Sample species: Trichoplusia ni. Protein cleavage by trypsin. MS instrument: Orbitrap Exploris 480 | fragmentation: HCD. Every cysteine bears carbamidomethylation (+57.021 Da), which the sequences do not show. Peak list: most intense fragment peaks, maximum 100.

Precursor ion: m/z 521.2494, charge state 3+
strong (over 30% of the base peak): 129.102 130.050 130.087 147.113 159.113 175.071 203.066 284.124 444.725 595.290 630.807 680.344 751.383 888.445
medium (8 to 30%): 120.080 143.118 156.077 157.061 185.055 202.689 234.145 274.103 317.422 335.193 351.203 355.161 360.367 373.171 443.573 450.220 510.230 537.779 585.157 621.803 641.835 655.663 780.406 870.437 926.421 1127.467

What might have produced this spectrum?
#1 DSVAN(+0.98)SVHSTLDSTK	98%

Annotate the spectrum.
y1-H2O (129.102); y1-NH3 (130.087); y1 (147.113); a2 (175.071); b2-H2O (185.055); b2 (203.066); internal AN(+0.98)S (274.103); b3-H2O (284.124); y3 (335.193); b4-H2O (355.161); b4 (373.171); y8++ (444.725); y4 (450.220); y10++ (537.779); y11++ (595.290); y12-H2O++ (621.803); y12++ (630.807); y13++ (680.344); y7 (751.383); y8-H2O (870.437); y8 (888.445)

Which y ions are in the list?
y1, y3, y4, y7, y8, y10, y11, y12 and y13.

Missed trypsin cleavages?
It has none.

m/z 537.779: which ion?
m/z 537.779 corresponds to y10++, i.e. the last 10 residues (SVHSTLDSTK), charge 2+.